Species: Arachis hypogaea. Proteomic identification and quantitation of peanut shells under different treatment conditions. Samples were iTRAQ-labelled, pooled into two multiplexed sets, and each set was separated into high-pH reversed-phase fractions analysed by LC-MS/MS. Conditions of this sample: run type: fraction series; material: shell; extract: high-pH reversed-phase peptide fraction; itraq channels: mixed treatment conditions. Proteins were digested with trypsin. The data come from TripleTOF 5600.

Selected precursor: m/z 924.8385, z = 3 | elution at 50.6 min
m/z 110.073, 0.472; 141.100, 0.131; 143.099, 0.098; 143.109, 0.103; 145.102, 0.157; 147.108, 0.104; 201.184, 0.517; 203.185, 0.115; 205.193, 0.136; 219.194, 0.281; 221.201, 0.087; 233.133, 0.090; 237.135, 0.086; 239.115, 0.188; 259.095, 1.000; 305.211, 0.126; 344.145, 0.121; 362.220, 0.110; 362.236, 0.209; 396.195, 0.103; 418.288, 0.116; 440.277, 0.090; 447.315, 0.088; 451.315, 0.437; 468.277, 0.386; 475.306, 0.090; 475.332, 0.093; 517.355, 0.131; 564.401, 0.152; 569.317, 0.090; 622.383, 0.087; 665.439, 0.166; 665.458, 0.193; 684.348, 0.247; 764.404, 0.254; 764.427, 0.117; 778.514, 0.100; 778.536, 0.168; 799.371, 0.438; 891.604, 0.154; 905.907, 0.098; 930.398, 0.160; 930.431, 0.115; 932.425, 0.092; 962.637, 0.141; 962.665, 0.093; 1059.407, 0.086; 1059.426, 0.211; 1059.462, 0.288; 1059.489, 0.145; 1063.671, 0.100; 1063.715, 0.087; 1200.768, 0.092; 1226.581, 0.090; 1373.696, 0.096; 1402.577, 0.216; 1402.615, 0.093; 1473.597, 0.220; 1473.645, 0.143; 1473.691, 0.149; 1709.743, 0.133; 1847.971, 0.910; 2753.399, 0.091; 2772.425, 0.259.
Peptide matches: {"(+304.21)-YTDDMELDDAVHTAILTLK(+304.21)": 0.99}
Modified residues: an iTRAQ 8-plex tag on the N-terminus and an iTRAQ 8-plex tag on K19; Chemical formula: C108[13C]14H198N28[15N]2O40S; Precursor error: +15.3 ppm; Explained intensity: 36%; Bond coverage: 16 of 18; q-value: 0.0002; Precursor neutral mass: 2771.494 Da
Ions assigned:
110.073: immonium H
305.211: whole tag
344.145: internal LDD
440.277: a(1)+
451.315: y(1)+
468.277: b(1)+
564.401: y(2)+
569.317: b(2)+
665.458: y(3)+
684.348: b(3)+
778.536: y(4)+
799.371: b(4)+
891.604: y(5)+
905.907: b(13)++
930.431: b(5)+
932.425: b(14)-H2O++
962.665: y(6)+
1059.462: b(6)+
1063.715: y(7)+
1200.768: y(8)+
1402.615: b(9)+
1473.645: b(10)+
1709.743: b(12)+